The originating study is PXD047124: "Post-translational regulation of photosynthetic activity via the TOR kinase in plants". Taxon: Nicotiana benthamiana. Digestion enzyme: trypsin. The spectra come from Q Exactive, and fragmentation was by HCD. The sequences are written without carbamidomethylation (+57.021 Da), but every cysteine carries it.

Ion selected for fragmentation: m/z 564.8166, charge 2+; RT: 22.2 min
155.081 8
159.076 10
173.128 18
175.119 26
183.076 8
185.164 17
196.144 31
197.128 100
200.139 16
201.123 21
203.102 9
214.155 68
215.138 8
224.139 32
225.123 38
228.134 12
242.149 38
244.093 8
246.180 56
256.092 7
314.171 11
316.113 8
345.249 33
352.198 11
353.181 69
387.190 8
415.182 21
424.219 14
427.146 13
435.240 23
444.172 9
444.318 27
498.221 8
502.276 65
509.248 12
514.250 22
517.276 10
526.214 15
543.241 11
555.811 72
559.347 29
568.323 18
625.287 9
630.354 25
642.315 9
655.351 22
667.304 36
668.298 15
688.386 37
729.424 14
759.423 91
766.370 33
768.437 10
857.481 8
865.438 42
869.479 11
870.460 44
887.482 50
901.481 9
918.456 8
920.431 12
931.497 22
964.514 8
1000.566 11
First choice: QLQAEDVVVK
Probability: 99%
Modifications: none
Precursor mass error: +0.0 ppm
Bonds covered: 8 of 9
Order not fixed by the main ion series: V9-K10
Fragment annotation:
155.081 8 n/a
159.076 10 n/a
173.128 18 n/a
175.119 26 n/a
183.076 8 n/a
185.164 17 n/a
196.144 31 n/a
197.128 100 n/a
200.139 16 n/a
201.123 21 n/a
203.102 9 n/a
214.155 68 a2
215.138 8 n/a
224.139 32 b2-H2O
225.123 38 b2-NH3
228.134 12 n/a
242.149 38 b2
244.093 8 n/a
246.180 56 y2
256.092 7 n/a
314.171 11 int. DVV
316.113 8 int. AED
345.249 33 y3
352.198 11 b3-H2O
353.181 69 b3-NH3
387.190 8 n/a
415.182 21 int. AEDV
424.219 14 b4-NH3
427.146 13 n/a
435.240 23 y8-H2O 2+
444.172 9 int. QAED
444.318 27 y4
498.221 8 n/a
502.276 65 n/a
509.248 12 n/a
514.250 22 n/a
517.276 10 n/a
526.214 15 n/a
543.241 11 n/a
555.811 72 parent-H2O 2+
559.347 29 y5
568.323 18 n/a
625.287 9 n/a
630.354 25 n/a
642.315 9 n/a
655.351 22 n/a
667.304 36 b6-H2O
668.298 15 n/a
688.386 37 y6
729.424 14 n/a
759.423 91 y7
766.370 33 b7-H2O
768.437 10 n/a
857.481 8 n/a
865.438 42 b8-H2O
869.479 11 y8-H2O
870.460 44 y8-NH3
887.482 50 y8
901.481 9 n/a
918.456 8 n/a
920.431 12 n/a
931.497 22 n/a
964.514 8 b9-H2O
1000.566 11 y9